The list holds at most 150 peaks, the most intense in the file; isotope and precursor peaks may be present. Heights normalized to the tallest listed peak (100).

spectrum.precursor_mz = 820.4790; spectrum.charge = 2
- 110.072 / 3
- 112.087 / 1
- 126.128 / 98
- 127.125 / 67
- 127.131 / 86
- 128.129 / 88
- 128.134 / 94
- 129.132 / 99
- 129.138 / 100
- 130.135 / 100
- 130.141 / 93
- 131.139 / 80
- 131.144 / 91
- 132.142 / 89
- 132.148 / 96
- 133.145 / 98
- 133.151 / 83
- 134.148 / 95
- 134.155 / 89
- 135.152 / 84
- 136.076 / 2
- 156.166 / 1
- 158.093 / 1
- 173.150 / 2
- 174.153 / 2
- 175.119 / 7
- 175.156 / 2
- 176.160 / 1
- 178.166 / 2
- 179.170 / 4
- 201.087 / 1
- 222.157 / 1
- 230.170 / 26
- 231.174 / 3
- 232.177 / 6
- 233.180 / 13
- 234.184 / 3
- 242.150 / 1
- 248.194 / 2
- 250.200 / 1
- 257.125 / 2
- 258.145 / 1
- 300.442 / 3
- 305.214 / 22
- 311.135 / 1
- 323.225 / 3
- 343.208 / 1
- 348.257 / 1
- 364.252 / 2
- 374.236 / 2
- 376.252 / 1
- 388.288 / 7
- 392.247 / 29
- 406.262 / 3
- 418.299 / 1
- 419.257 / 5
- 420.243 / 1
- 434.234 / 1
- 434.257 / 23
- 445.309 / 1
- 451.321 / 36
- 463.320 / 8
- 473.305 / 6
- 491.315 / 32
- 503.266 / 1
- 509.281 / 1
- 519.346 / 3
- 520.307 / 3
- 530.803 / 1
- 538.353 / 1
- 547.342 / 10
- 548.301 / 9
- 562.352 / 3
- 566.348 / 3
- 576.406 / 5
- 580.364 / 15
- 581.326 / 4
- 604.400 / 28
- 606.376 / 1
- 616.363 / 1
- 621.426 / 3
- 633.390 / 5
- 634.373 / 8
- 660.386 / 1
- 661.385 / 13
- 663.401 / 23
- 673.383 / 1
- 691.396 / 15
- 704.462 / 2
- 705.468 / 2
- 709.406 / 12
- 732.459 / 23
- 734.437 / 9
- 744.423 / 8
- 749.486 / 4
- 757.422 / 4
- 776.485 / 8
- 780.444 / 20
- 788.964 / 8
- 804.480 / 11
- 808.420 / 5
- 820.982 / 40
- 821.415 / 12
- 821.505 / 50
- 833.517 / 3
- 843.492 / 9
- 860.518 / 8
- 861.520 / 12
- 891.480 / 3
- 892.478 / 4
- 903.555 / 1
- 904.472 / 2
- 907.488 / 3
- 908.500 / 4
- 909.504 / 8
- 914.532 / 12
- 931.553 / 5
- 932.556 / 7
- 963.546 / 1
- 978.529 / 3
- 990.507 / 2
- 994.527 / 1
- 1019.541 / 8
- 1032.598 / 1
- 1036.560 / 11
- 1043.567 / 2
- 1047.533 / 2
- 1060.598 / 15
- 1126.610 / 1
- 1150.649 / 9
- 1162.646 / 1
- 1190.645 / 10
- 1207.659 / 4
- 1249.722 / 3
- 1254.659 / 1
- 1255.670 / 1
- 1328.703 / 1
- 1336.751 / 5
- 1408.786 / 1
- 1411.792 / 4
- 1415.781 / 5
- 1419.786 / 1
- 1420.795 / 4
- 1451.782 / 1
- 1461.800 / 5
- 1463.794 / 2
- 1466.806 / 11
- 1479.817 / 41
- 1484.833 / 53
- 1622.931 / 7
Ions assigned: y1 at 451.32, y2 at 580.36, y3 at 709.41, y4 at 780.44, y5 at 908.50, y6 at 1036.56, b1 at 392.25, b2 at 491.32, b3 at 604.40, b4 at 732.46, b5 at 860.52, b6 at 931.55, b7 at 1060.60, y2-18 at 562.35, y3-18 at 691.40, y5-17 at 891.48, y6-17 at 1019.54, b2-18 at 473.31, b5-17 at 843.49, b6-17 at 914.53, b7-17 at 1043.57, a1 at 364.25, a2 at 463.32, a3 at 576.41, a4 at 704.46, a6 at 903.56, a7 at 1032.60, cleaved tag at 305.21, reporter at 126.13, reporter at 127.13, reporter at 127.13, reporter at 128.13, reporter at 128.13, reporter at 129.13, reporter at 129.14, reporter at 130.14, reporter at 130.14, reporter at 131.14, reporter at 131.14, reporter at 132.14, reporter at 132.15, reporter at 133.15, reporter at 133.15, reporter at 134.15, reporter at 134.16, reporter at 135.15
Sequences that fit:
* (tmtpro)-SVIQQAEEK(tmtpro) | high, 99%
Chemical formula: C59[13C]14H124N14[15N]4O23 | Calculated mass: 1638.9438 Da | Precursor error: -0.2 ppm | Bond coverage: 8 of 8 | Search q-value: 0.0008 | Order not shown by the fragments: none

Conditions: Species sampled: Homo sapiens. The proteins underwent trypsin digestion. The spectra were recorded on Q Exactive HF-X. Multiply charged fragments may be listed at their singly charged m/z, since the data were charge-deconvoluted.